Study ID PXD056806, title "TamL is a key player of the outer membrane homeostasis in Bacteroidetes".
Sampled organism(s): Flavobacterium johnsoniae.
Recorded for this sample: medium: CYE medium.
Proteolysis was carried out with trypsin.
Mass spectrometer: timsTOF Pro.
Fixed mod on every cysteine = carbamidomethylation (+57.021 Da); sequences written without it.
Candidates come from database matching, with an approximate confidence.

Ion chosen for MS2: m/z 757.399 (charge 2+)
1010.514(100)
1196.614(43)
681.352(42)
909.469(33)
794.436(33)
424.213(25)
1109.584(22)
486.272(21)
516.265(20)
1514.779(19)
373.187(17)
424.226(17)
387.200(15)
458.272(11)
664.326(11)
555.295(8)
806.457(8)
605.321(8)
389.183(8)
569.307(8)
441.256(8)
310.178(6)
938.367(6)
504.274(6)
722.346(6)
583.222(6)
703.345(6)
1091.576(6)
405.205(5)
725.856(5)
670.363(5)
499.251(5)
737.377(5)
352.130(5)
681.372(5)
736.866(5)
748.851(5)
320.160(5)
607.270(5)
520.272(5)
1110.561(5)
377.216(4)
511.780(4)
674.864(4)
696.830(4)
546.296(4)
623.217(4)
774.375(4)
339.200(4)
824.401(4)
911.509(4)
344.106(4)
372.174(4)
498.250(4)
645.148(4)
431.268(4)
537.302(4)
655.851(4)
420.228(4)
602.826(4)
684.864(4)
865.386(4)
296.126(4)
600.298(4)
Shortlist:
1. FGLSVTDIGSINYK (prob. 99%)
Modified residues: none | Elemental formula: C69H108N16O22 | Calculated mass: 1512.7824 Da | Matched intensity: 60% | Bonds covered: 9 of 13 | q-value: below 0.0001 | Measured neutral mass: 1512.783 Da | Order not fixed by the main ion series: F1-L3, G9-S10, Y13-K14
Annotation:
1010.514(100) "y9"
1196.614(43) "y11"
681.352(42) "y6"
909.469(33) "y8"
794.436(33) "y7"
424.213(25) "y3"
1109.584(22) "y10"
486.272(21) "b5-H2O"
516.265(20) "none"
1514.779(19) "none"
373.187(17) "none"
424.226(17) "none"
387.200(15) "b4-H2O"
458.272(11) "none"
664.326(11) "y6-NH3"
555.295(8) "y10²⁺"
806.457(8) "none"
605.321(8) "b6"
389.183(8) "none"
569.307(8) "none"
441.256(8) "none"
310.178(6) "y2"
938.367(6) "none"
504.274(6) "b5"
722.346(6) "none"
583.222(6) "none"
703.345(6) "none"
1091.576(6) "y10-H2O"
405.205(5) "b4"
725.856(5) "none"
670.363(5) "none"
499.251(5) "none"
737.377(5) "none"
352.130(5) "none"
681.372(5) "none"
736.866(5) "none"
748.851(5) "none"
320.160(5) "none"
607.270(5) "none"
520.272(5) "y4-NH3"
1110.561(5) "none"
377.216(4) "a4"
511.780(4) "none"
674.864(4) "y13-H2O²⁺"
696.830(4) "none"
546.296(4) "y10-H2O²⁺"
623.217(4) "none"
774.375(4) "none"
339.200(4) "none"
824.401(4) "none"
911.509(4) "none"
344.106(4) "none"
372.174(4) "none"
498.250(4) "none"
645.148(4) "none"
431.268(4) "none"
537.302(4) "y4"
655.851(4) "none"
420.228(4) "none"
602.826(4) "none"
684.864(4) "none"
865.386(4) "none"
296.126(4) "none"
600.298(4) "none"